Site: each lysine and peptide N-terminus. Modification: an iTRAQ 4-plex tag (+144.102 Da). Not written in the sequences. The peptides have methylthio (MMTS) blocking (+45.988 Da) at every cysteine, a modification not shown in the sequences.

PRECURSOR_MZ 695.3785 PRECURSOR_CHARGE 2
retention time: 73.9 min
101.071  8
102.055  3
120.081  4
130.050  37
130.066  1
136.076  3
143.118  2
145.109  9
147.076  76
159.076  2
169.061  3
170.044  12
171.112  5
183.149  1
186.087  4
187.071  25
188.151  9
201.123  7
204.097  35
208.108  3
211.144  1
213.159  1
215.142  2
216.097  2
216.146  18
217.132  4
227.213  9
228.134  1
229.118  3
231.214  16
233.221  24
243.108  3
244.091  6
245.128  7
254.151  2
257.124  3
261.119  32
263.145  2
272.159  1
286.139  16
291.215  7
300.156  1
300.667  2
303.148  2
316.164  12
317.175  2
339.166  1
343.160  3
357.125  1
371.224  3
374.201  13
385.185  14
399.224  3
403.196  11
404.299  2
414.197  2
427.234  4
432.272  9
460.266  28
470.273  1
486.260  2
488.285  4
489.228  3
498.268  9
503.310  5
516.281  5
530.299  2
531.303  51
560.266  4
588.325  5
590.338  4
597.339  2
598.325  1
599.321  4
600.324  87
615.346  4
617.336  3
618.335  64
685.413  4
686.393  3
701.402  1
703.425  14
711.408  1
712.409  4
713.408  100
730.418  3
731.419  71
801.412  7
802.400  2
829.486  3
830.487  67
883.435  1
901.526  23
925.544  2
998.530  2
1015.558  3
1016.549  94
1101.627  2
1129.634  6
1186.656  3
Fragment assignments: y1 +Q 147.076 | y2 +G 204.097 | y3 +G 261.119 | y4 +I 374.201 | y5 +D 489.228 | y6 +A 560.266 | b1 +A 216.146 | b3 +PF 460.266 | b4 +A 531.303 | b5 +S 618.335 | b6 +I 731.419 | b7 +V 830.487 | b8 +A 901.526 | b9 +D 1016.549 | b10 +I 1129.634 | b11 +G 1186.656 | y1-NH3 130.050 | y2-H2O 186.087 | y2-NH3 187.071 | y3-H2O 243.108 | y3-NH3 244.091 | b5-H2O 600.324 | b6-H2O 713.408 | b9-H2O 998.530 | a1 188.151 | a3 432.272 | a4 503.310 | a5 590.338 | a6 703.425 | int. VA-CO 143.118 | int. AS 159.076 | int. VA 171.112 | int. SI 201.123 | int. IV 213.159 | int. PF-CO 217.132 | int. IGG 228.134 | int. DI 229.118 | int. PF 245.128 | int. ASI-H2O 254.151 | int. ASI 272.159 | int. VAD 286.139 | int. ADI 300.156 | int. PFA 316.164 | int. DIGG 343.160 | int. IVAD 399.224 | int. PFAS 403.196 | int. PFASI 516.281 | int. PFASIV 615.346 | Imm-Q 101.071 | Imm-F 120.081 | whole tag 145.109
Assignment: APFASIVADIGGQ, 0.99
PTMs: only the fixed ones
Monoisotopic mass: 1388.7422 Da
Intensity explained: 84%
Backbone bonds with an ion: 11 of 12
Observed mass: 1388.742 Da
Residues whose order the peaks leave open: P2-F3

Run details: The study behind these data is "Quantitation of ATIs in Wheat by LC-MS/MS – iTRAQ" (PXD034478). The study covers Triticum aestivum and Triticum turgidum subsp. durum. Sample details: material: wholemeal flour (grain); extract: total extractable protein (50% 1-propanol, Tris-HCl, DTT), tryptic peptides; itraq mix: control cultivar (114, 116) and ATI-silenced line (115, 117). Enzymatic digestion was performed using trypsin. For these measurements the instrument was Q Exactive HF.